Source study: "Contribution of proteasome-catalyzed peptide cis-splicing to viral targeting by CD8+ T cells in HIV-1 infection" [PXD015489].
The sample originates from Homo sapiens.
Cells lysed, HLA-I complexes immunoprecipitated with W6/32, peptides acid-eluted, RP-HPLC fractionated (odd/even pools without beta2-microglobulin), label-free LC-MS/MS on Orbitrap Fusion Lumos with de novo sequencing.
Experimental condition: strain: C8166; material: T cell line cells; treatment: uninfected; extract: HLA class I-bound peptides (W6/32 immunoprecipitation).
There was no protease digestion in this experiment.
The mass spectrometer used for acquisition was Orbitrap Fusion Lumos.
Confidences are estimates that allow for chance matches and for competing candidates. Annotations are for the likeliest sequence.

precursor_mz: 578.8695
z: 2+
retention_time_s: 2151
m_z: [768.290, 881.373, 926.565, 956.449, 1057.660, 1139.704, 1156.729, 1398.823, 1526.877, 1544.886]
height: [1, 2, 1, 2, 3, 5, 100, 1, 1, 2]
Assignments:
926.565,b7+
1156.729,precursor+
Candidate: RKLPFQRLV
Chance of being right: 0.60